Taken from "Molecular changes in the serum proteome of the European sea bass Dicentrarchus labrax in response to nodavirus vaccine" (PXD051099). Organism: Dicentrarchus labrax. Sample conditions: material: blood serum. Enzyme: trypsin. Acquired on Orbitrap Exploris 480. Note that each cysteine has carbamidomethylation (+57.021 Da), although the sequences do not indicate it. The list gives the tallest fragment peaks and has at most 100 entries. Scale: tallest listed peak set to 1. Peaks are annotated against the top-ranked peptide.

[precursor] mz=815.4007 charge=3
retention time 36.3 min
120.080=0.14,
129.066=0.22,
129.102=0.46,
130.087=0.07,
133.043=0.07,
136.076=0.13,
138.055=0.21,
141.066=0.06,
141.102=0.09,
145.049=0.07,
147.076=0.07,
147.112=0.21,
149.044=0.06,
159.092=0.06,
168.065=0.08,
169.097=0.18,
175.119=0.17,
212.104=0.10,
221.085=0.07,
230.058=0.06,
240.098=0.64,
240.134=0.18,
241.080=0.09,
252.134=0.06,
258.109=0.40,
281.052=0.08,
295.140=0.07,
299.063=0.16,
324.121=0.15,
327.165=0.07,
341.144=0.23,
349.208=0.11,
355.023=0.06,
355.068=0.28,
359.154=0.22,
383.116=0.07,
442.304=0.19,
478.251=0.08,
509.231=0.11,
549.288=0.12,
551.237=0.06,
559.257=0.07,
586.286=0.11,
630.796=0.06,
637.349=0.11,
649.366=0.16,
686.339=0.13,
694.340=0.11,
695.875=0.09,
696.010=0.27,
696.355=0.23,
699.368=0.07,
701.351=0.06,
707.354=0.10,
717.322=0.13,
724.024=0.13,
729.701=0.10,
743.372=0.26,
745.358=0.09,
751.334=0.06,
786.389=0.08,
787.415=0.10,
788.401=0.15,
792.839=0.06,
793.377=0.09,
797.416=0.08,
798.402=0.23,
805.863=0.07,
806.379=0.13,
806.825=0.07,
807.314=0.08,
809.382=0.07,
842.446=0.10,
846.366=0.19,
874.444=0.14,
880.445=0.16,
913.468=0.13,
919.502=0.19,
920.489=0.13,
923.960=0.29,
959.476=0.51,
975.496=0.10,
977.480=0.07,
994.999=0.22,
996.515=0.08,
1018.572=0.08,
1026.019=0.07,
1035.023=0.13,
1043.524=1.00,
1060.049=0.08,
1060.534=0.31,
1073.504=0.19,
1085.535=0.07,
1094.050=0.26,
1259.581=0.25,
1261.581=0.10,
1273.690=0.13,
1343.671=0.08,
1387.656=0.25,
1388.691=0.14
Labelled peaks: {"147.112": "y1 +K", "349.208": "y3 +TT", "478.251": "y4 +E", "549.288": "y5 +A", "686.339": "y6 +H", "743.372": "y7 +G", "842.446": "y8 +V", "913.468": "y9 +A", "1073.504": "y10 +C", "1259.581": "y11 +W", "1387.656": "y12 +K", "694.340": "y12++", "786.389": "y14++ +AI", "880.445": "y16++ +ST", "923.960": "y17++ +S", "959.476": "y18++ +A", "994.999": "y19++ +A", "1043.524": "y20++ +P", "1094.050": "y21++ +T", "729.701": "y21+++", "258.109": "b2 +EQ", "359.154": "b3 +T", "129.102": "y1-H2O", "130.087": "y1-NH3", "1035.023": "y20-NH3++", "1085.535": "y21-NH3++", "240.098": "b2-H2O", "241.080": "b2-NH3", "341.144": "b3-H2O", "509.231": "b5-H2O", "793.377": "b15-NH3++", "809.382": "precursor-H2O+++", "141.102": "internal-PA-CO", "169.097": "internal-PA", "240.134": "internal-PAA", "327.165": "internal-QTP", "133.043": "immonium C(cam)", "159.092": "immonium W"}
Possible sequences:
1. EQTPAASSTAIKWCAVGHAETTK, 0.99
Formula: C104H166N30O36S
Share of listed intensity explained: 52%
Bond coverage: 18 of 22
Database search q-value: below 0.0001
Order not fixed by the main ion series: E1-Q2, S8-T9, A10-I11